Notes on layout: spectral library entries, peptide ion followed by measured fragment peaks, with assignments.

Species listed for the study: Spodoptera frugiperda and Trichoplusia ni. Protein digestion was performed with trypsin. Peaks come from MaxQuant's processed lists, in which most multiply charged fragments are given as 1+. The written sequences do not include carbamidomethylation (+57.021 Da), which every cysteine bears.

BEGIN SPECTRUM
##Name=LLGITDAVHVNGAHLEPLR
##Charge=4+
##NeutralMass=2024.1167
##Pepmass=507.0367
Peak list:
> mz 110.072 intensity 0.68 (immonium H)
> mz 120.081 intensity 0.65
> mz 129.102 intensity 0.20
> mz 130.086 intensity 0.10
> mz 136.076 intensity 0.21
> mz 143.118 intensity 0.92 (internal LG-28)
> mz 145.097 intensity 0.21
> mz 147.113 intensity 0.19
> mz 155.081 intensity 0.15
> mz 157.133 intensity 0.08
> mz 159.092 intensity 0.07
> mz 171.113 intensity 0.26 (internal LG)
> mz 173.092 intensity 0.16
> mz 175.119 intensity 0.34 (y1)
> mz 183.055 intensity 0.11
> mz 183.149 intensity 0.05 (internal PL-28)
> mz 185.165 intensity 0.05
> mz 191.118 intensity 0.15
> mz 199.180 intensity 0.84 (a2)
> mz 201.124 intensity 0.08
> mz 207.113 intensity 0.07
> mz 207.149 intensity 0.06
> mz 209.140 intensity 0.15 (internal VH-28)
> mz 211.144 intensity 0.07 (internal PL)
> mz 217.082 intensity 0.15 (internal TD)
> mz 219.113 intensity 0.09
> mz 226.118 intensity 0.16
> mz 227.175 intensity 0.21 (b2)
> mz 228.135 intensity 0.05
> mz 233.165 intensity 0.10
> mz 237.135 intensity 0.24 (internal VH)
> mz 260.197 intensity 0.08
> mz 261.159 intensity 0.05
> mz 284.196 intensity 0.09 (b3)
> mz 288.118 intensity 0.22 (internal TDA)
> mz 288.203 intensity 0.09 (y2)
> mz 308.171 intensity 0.07 (internal AVH)
> mz 322.187 intensity 0.05 (internal AHL)
> mz 385.256 intensity 0.36 (y3)
> mz 389.250 intensity 0.06
> mz 430.303 intensity 0.06
> mz 479.234 intensity 0.07
> mz 496.246 intensity 0.05
> mz 514.299 intensity 0.17 (y4)
> mz 524.247 intensity 0.09
> mz 627.383 intensity 0.25 (y5)
> mz 646.279 intensity 0.07
> mz 657.429 intensity 0.20
> mz 665.402 intensity 0.06
> mz 706.893 intensity 0.07 (y13^2+)
> mz 764.430 intensity 0.18
> mz 764.443 intensity 0.15 (y6)
> mz 770.512 intensity 0.17
> mz 794.443 intensity 0.18
> mz 841.551 intensity 0.22
> mz 865.467 intensity 0.05
> mz 892.499 intensity 0.13 (y8)
> mz 1006.542 intensity 0.60 (y9)
> mz 1087.582 intensity 0.05
> mz 1105.611 intensity 0.46 (y10)
> mz 1224.652 intensity 0.06 (y11-18)
> mz 1242.670 intensity 1.00 (y11)
> mz 1341.745 intensity 0.11 (y12)
> mz 1628.849 intensity 0.40 (y15)
END SPECTRUM
Confidence: confident, 99%

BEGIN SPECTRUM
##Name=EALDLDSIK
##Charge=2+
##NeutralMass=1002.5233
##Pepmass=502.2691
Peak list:
> mz 110.071 intensity 0.22
> mz 115.087 intensity 0.06
> mz 120.081 intensity 0.34
> mz 129.102 intensity 0.59 (y1-18)
> mz 130.086 intensity 0.29 (y1-17)
> mz 136.076 intensity 0.19
> mz 141.066 intensity 0.08
> mz 143.118 intensity 0.09
> mz 147.113 intensity 0.55 (y1)
> mz 155.081 intensity 0.49
> mz 157.133 intensity 0.52
> mz 159.092 intensity 0.05
> mz 173.092 intensity 0.53 (a2)
> mz 173.128 intensity 0.22
> mz 175.119 intensity 0.30
> mz 183.076 intensity 0.29 (b2-18)
> mz 183.112 intensity 0.16
> mz 183.149 intensity 0.09
> mz 185.092 intensity 0.06
> mz 185.128 intensity 0.31
> mz 185.164 intensity 0.08
> mz 187.144 intensity 0.20
> mz 189.066 intensity 0.14
> mz 199.180 intensity 0.06
> mz 201.087 intensity 0.25 (b2)
> mz 201.123 intensity 0.30
> mz 203.066 intensity 0.06
> mz 215.139 intensity 0.09
> mz 227.101 intensity 0.05
> mz 229.118 intensity 0.46
> mz 240.134 intensity 0.07
> mz 244.165 intensity 0.05
> mz 257.163 intensity 0.06
> mz 260.196 intensity 0.22 (y2)
> mz 261.155 intensity 0.06
> mz 268.165 intensity 0.09
> mz 283.144 intensity 0.05
> mz 296.160 intensity 0.14 (b3-18)
> mz 298.139 intensity 0.15 (internal LDS-18)
> mz 316.151 intensity 0.13 (internal LDS)
> mz 342.173 intensity 0.10
> mz 344.145 intensity 0.14 (internal DLD)
> mz 347.228 intensity 0.40 (y3)
> mz 359.203 intensity 0.13
> mz 365.181 intensity 0.14
> mz 411.180 intensity 0.11
> mz 413.165 intensity 0.26
> mz 431.177 intensity 0.22 (internal DLDS)
> mz 445.703 intensity 0.05
> mz 457.251 intensity 0.11
> mz 462.255 intensity 0.38 (y4)
> mz 498.251 intensity 0.07
> mz 506.272 intensity 0.11
> mz 526.250 intensity 0.12
> mz 544.260 intensity 0.06
> mz 575.340 intensity 0.53 (y5)
> mz 603.324 intensity 0.14
> mz 607.319 intensity 0.19
> mz 672.351 intensity 0.17 (y6-18)
> mz 690.365 intensity 1.00 (y6)
> mz 708.366 intensity 0.32
> mz 785.432 intensity 0.05 (y7-18)
> mz 803.448 intensity 0.30 (y7)
> mz 821.449 intensity 0.20
END SPECTRUM
Confidence: confident, 99%

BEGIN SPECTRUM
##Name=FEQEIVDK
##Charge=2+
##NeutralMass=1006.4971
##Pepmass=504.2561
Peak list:
> mz 110.072 intensity 0.08
> mz 120.081 intensity 1.00 (immonium F)
> mz 127.087 intensity 0.02
> mz 129.066 intensity 0.02
> mz 129.102 intensity 0.11 (y1-18)
> mz 130.086 intensity 0.08 (y1-17)
> mz 136.076 intensity 0.05
> mz 141.102 intensity 0.02
> mz 147.113 intensity 0.14 (y1)
> mz 155.081 intensity 0.02
> mz 157.134 intensity 0.02
> mz 158.092 intensity 0.02
> mz 169.133 intensity 0.11
> mz 173.128 intensity 0.04
> mz 175.119 intensity 0.10
> mz 186.091 intensity 0.08
> mz 197.129 intensity 0.03
> mz 212.103 intensity 0.02
> mz 215.139 intensity 0.03 (internal EI-28)
> mz 226.118 intensity 0.04
> mz 233.132 intensity 0.15
> mz 240.098 intensity 0.08 (internal EQ-18)
> mz 241.082 intensity 0.02
> mz 243.134 intensity 0.02 (internal EI)
> mz 244.129 intensity 0.03 (y2-18)
> mz 249.123 intensity 0.31 (a2)
> mz 258.108 intensity 0.10 (internal EQ)
> mz 261.126 intensity 0.03
> mz 262.140 intensity 0.21 (y2)
> mz 277.118 intensity 0.09 (b2)
> mz 288.203 intensity 0.08
> mz 303.146 intensity 0.02
> mz 326.171 intensity 0.03
> mz 352.114 intensity 0.02
> mz 353.182 intensity 0.03 (internal QEI-18)
> mz 354.164 intensity 0.05
> mz 361.208 intensity 0.15 (y3)
> mz 369.140 intensity 0.06 (internal EQE-18)
> mz 371.192 intensity 0.06 (internal QEI)
> mz 372.230 intensity 0.02
> mz 387.151 intensity 0.03 (internal EQE)
> mz 405.177 intensity 0.02 (b3)
> mz 417.245 intensity 0.05
> mz 436.211 intensity 0.04
> mz 454.229 intensity 0.02
> mz 474.292 intensity 0.07 (y4)
> mz 482.224 intensity 0.02
> mz 532.273 intensity 0.04
> mz 546.268 intensity 0.02
> mz 567.276 intensity 0.03
> mz 585.327 intensity 0.02 (y5-18)
> mz 603.335 intensity 0.05 (y5)
> mz 655.327 intensity 0.05
> mz 661.316 intensity 0.03
> mz 674.326 intensity 0.03
> mz 713.386 intensity 0.05 (y6-18)
> mz 714.368 intensity 0.10 (y6-17)
> mz 731.396 intensity 0.07 (y6)
> mz 748.346 intensity 0.16
> mz 771.379 intensity 0.02
> mz 825.394 intensity 0.02
> mz 842.423 intensity 0.03 (y7-18)
> mz 860.432 intensity 0.08 (y7)
> mz 871.415 intensity 0.07
END SPECTRUM
Confidence: confident, 99%